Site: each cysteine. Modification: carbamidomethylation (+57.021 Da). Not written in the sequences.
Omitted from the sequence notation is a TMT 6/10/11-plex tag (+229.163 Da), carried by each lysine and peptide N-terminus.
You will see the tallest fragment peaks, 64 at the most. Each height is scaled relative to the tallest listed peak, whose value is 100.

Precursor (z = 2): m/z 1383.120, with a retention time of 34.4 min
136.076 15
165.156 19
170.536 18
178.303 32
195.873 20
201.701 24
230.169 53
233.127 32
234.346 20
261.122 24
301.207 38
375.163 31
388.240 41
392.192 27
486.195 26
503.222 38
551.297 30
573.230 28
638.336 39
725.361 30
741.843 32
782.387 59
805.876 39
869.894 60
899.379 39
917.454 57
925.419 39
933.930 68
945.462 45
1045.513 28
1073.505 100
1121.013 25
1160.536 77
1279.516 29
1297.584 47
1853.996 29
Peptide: ASYSSGYQSHQGQQQPYNQSQY
How sure: 99%
Mods: only the fixed ones | Elemental formula: C116[13C]4H170N33[15N]O42 | Calculated monoisotopic mass: 2764.2316 Da | Backbone bonds with an ion: 15 of 21 | Protein match: Interleukin enhancer-binding factor 3 (Ilf3, Q9Z1X4) | Protein positions: 744-765 | Termini: one end was not made by the enzyme | Stretches of unproven order: Q11-G12, P16-N18, Q19-Y22
Fragment annotation: 136.076 = immonium Y | 230.169 = cleaved tag | 233.127 = int. PY-CO | 261.122 = int. PY | 301.207 = b1 | 375.163 = int. PYN | 388.240 = b2 | 503.222 = int. QPYN | 551.297 = b3 | 638.336 = b4 | 725.361 = b5 | 741.843 = b12²⁺ | 782.387 = b6 | 805.876 = b13²⁺ | 869.894 = b14²⁺ | 899.379 = y7 | 917.454 = a7 | 925.419 = b15-NH3²⁺ | 933.930 = b15²⁺ | 945.462 = b7 | 1045.513 = a8 | 1073.505 = b8 | 1121.013 = b18²⁺ | 1160.536 = b9 | 1297.584 = b10

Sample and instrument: Organisms in this study: Homo sapiens and Mus musculus. The sample: method: TMT isobaric labelling, high pH reversed-phase fractionation, nanoLC-MS/MS DDA; fraction: fraction 7. Proteolysis: trypsin. Peptide fragmentation: HCD.